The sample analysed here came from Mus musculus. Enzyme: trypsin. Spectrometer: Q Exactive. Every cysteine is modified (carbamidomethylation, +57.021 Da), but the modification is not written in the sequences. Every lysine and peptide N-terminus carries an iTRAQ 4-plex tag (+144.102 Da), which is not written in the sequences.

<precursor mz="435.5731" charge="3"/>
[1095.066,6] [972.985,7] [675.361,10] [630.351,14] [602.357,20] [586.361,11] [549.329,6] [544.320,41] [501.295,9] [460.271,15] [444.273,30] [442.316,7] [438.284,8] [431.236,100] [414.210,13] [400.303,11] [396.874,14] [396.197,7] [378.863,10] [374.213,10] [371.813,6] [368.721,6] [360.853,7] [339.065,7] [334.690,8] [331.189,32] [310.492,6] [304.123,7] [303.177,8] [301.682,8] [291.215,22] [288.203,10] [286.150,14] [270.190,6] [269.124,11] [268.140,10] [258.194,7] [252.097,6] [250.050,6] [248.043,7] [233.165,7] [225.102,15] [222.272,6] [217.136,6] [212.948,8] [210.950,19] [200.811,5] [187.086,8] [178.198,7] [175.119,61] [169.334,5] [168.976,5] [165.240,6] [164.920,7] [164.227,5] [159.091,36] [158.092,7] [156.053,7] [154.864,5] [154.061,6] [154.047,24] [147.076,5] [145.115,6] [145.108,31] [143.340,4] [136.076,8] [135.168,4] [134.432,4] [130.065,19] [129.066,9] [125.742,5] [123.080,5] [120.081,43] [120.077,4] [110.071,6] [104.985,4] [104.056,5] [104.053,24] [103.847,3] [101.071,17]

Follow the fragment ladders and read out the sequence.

The neutral mass calculated from the precursor m/z 435.5731 and charge 3+ is 1303.697 Da.

y series, read from the C-terminus, beginning at water plus a proton (19.018):
y1 175.119: +156.101 = R
y2 303.177: +128.058 = Q
y3 374.213: +71.036 = A
y4 431.236: +57.023 = G
y5 544.320: +113.084 = L/I
y6 675.361: +131.041 = M
Delta (MH+ - last y): 629.34 = residues left unassigned

b series read N-terminus first; origin at a proton (1.007):
b1 331.189: +330.182 = W with the terminal +144.10
b2 444.273: +113.084 = L/I
b3 630.351: +186.078 = W

The spectrum is assigned to WLWMLGAQR, calculated mass 1303.698 Da. The mass differences alone cannot distinguish L from I.

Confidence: almost certain, 99%
Marked peaks: y1 175.12; y2 303.18; y3 374.21; y4 431.24; y5 544.32; y6 675.36; b1 331.19; b2 444.27; b3 630.35; y1-NH3 158.09; y2-NH3 286.15; y4-NH3 414.21; a3 602.36; int(GA) 129.07; Imm-Q 101.07; Imm-M 104.05; Imm-W 159.09; tag ion 145.11